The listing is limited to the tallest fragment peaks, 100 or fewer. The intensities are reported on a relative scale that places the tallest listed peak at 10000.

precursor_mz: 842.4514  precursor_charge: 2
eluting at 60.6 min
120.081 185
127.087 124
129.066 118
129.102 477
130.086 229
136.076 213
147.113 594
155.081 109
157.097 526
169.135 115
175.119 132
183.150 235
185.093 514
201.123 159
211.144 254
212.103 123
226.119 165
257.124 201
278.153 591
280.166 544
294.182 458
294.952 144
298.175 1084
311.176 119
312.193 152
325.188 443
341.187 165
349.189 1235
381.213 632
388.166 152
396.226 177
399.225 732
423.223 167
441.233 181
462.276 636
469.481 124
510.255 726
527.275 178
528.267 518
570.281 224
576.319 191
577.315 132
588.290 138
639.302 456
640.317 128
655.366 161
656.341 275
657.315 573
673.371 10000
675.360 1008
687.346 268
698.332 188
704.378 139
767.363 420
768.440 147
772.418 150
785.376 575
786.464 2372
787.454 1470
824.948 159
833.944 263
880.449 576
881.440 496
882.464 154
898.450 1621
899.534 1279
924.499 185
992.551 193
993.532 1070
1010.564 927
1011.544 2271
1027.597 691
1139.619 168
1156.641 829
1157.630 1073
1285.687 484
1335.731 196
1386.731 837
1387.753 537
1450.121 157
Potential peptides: {"SPLTQ(+0.98)EQLIPNLAMK": "99%"}
Calculated monoisotopic mass: 1682.8913 Da
Matched intensity: 80%
Bonds covered: 13 of 14
From protein: E3 ubiquitin-protein ligase CHIP (STUB1, Q9UNE7)
Location: 273-287
Species: Homo sapiens
Marked peaks: y(6) at 673.371, y(7) at 786.464, b(9) at 1011.544, b(8) at 898.450, y(8) at 899.534, y(3) at 349.189, b(3) at 298.175, b(9)-H2O at 993.532, y(9)-NH3 at 1010.564, y(12) at 1386.731, y(10) at 1156.641, b(4) at 399.225, b(5)-H2O at 510.255, y(9) at 1027.597, y(4) at 462.276, b(4)-H2O at 381.213, y(1) at 147.113, y(2) at 278.153, b(8)-H2O at 880.449, b(7) at 785.376, b(6) at 657.315, b(3)-H2O at 280.166, a(2) at 157.097, b(5) at 528.267, b(2) at 185.093, y(11) at 1285.687, y(1)-H2O at 129.102, internal PLT-H2O at 294.182, b(6)-H2O at 639.302, internal IPN at 325.188, b(7)-H2O at 767.363, y(6)-NH3 at 656.341, parent-NH3++ at 833.944, internal PL at 211.144, internal PL-CO at 183.150, y(1)-NH3 at 130.086, internal PLTQ(+0.98)E at 570.281, b(12) at 1335.731, y(5) at 576.319, internal PLTQ(+0.98)EQ at 698.332, internal PLTQ(+0.98) at 441.233, internal PNLA at 396.226, y(10)-NH3 at 1139.619, internal PLT at 312.193, internal PN at 212.103

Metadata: The sample material stems from Homo sapiens. Proteolysis was carried out with trypsin. Ions fragmented via HCD.